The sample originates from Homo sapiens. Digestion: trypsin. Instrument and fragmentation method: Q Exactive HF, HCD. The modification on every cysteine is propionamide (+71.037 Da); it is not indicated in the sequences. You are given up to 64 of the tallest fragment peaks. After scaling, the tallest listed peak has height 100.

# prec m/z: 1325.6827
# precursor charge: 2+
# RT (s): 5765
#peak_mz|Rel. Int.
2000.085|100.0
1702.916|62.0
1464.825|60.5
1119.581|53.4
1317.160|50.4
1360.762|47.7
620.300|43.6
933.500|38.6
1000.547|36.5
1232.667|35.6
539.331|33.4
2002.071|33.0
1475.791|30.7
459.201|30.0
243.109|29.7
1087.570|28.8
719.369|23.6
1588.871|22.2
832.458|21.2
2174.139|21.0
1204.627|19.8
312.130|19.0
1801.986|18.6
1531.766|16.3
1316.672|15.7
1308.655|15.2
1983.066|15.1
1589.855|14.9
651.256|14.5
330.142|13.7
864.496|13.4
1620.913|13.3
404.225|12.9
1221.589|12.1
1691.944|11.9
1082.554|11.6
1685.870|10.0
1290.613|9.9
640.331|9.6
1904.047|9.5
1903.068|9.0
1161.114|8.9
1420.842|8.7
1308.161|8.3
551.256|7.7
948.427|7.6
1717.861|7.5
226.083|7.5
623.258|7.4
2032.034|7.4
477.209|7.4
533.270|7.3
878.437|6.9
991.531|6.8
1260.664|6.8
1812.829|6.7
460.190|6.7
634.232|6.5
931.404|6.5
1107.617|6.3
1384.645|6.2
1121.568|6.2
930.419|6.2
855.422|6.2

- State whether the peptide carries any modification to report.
  No reportable modification.

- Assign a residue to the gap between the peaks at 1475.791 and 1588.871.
  Delta = 113.080; match: leucine or isoleucine (L/I) (residue mass 113.084).

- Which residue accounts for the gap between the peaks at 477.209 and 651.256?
  Gap: 174.047 | Match: cysteine (C) with propionamide | Residue mass: 174.046

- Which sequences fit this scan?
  {"NQSFCPTVNLDKLWTLVSEQTR": 0.90}

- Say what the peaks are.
  y3 +QTR (404.225), y4 +E (533.270), y5 +S (620.300), y6 +V (719.369), y7 +L (832.458), y8 +T (933.500), y9 +W (1119.581), y10 +L (1232.667), y11 +K (1360.762), y12 +D (1475.791), y13 +L (1588.871), y14 +N (1702.916), y15 +V (1801.986), y17 +PT (2000.085), y17^2 (1000.547), y18 +C (2174.139), y18^2 (1087.570), y19^2 +F (1161.114), y20^2 +S (1204.627), b2 +NQ (243.109), b3 +S (330.142), b4 +F (477.209), b5 +C (651.256), b8 +PTV (948.427), b13 (1531.766), y17-NH3 (1983.066), b2-NH3 (226.083), b3-H2O (312.130), b4-H2O (459.201), b5-NH3 (634.232), b8-H2O (930.419), b8-NH3 (931.404), a5 (623.258), parent-H2O^2 (1316.672), parent-NH3^2 (1317.160), int. PTVNLD (640.331)

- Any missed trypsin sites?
  Number missed: 1, directly after K12.

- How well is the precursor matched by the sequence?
  With a calculated m/z of 1325.6683, the error comes to +10.8 ppm.